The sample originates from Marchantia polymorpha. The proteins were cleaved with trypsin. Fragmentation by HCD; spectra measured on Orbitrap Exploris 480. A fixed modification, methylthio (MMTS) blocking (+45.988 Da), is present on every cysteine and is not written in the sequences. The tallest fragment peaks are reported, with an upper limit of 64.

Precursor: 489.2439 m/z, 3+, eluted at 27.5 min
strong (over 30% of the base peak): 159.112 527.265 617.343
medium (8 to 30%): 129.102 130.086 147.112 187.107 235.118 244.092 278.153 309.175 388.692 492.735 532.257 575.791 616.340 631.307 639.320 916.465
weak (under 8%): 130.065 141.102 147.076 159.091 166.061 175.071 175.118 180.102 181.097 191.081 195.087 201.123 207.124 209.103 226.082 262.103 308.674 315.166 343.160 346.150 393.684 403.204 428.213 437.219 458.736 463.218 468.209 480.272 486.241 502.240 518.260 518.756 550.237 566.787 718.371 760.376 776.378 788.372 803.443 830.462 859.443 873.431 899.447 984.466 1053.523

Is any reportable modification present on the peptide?
No, none.

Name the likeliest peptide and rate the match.
SVEPHGVNRPDMK [0.99]

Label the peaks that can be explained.
ion	m/z
y1	147.112
y2	278.153
y6	760.376
y7	859.443
y8	916.465
y8^2	458.736
y9	1053.523
y9^2	527.265
y10^2	575.791
b2	187.107
y1-H2O	129.102
y1-NH3	130.086
y9-H2O^2	518.260
y9-NH3^2	518.756
y10-H2O^2	566.787
y11-H2O^2	631.307
a2	159.112
int(HG)	195.087
int(PH-CO)	207.124
int(PH)	235.118